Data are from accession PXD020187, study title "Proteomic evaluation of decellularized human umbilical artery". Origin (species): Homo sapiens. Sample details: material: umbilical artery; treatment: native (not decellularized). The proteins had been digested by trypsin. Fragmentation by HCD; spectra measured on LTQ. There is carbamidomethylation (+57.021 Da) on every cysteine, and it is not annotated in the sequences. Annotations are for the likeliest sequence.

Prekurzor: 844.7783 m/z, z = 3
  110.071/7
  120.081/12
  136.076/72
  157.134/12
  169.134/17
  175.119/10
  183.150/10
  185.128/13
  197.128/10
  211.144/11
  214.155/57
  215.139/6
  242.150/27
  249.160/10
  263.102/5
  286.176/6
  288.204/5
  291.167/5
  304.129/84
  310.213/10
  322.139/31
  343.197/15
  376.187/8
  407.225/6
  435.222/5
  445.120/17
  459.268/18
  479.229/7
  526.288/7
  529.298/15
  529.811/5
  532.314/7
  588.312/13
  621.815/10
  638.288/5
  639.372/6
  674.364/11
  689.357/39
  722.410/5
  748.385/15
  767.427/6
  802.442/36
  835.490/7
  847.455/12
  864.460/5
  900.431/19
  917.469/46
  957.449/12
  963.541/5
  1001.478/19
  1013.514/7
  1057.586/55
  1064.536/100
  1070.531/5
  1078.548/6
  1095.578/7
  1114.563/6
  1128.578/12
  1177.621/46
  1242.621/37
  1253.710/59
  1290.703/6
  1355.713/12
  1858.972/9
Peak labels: 175.12 y1, 1114.56 y9, 1242.62 y10, 621.82 y10^2, 1355.71 y11, 1064.54 b9, 1177.62 b10, 1290.70 b11, 120.08 immonium F
Proposed peptide: SDSAFWLTRILKPWPM(ox)VNQAR
ID confidence: weak